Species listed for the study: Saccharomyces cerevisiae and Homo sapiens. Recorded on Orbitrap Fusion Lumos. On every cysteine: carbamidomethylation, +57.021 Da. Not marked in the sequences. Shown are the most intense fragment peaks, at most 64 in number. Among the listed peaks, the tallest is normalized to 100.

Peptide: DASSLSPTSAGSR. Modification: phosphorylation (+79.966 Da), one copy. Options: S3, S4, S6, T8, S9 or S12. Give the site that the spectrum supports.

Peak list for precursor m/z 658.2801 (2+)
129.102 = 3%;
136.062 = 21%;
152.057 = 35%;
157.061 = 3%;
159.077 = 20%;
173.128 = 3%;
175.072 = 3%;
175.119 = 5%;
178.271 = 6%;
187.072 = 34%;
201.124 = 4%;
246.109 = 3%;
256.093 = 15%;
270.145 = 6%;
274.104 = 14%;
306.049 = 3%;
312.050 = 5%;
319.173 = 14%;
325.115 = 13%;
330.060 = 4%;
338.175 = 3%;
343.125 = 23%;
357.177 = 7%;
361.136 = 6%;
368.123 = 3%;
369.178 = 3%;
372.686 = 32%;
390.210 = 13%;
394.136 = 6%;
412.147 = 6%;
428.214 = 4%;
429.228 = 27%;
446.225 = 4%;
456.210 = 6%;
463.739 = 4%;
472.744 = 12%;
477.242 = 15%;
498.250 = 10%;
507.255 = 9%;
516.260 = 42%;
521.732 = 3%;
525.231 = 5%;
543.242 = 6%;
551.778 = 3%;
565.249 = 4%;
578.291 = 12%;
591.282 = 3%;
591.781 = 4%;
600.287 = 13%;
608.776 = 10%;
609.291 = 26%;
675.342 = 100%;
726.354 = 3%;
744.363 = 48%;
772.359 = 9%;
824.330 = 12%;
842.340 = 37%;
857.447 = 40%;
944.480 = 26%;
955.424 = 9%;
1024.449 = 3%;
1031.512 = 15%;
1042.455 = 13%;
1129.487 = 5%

Putting the modification on S6 matches b4+ at 361.136, y8+ at 842.340 and y9+ at 955.424; putting it on S4 does not. The modification must be on S6, not on T8, to fit y7++ at 338.175, y6+ at 578.291 and y7+ at 675.342. b3+ at 274.104, y8+ at 842.340 and y10+ at 1042.455 will fit S6 but will not fit S3. The answer is S6, corresponding to DASSLS(ph)PTSAGSR.

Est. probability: 99%
Peak labels:
157.061 → int(SS-H2O)
159.077 → a2+
173.128 → int(SL-CO)
175.072 → int(SS)
175.119 → y1+
187.072 → b2+
201.124 → int(SL)
246.109 → a3+
256.093 → b3-H2O+
274.104 → b3+
319.173 → y3+
338.175 → y7++
343.125 → b4-H2O+
357.177 → int(PTSA)
361.136 → b4+
368.123 → int(SLS(ph))
372.686 → y8-H3PO4++
390.210 → y4+
429.228 → y9-H3PO4++
456.210 → b5-H2O+
472.744 → y10-H3PO4++
477.242 → y5+
516.260 → y11-H3PO4++
521.732 → y10++
543.242 → b6-H3PO4+
551.778 → y12-H3PO4++
565.249 → y11++
578.291 → y6+
609.291 → precursor-H3PO4++
675.342 → y7+
744.363 → y8-H3PO4+
824.330 → y8-H2O+
842.340 → y8+
857.447 → y9-H3PO4+
944.480 → y10-H3PO4+
955.424 → y9+
1024.449 → y10-H2O+
1031.512 → y11-H3PO4+
1042.455 → y10+
1129.487 → y11+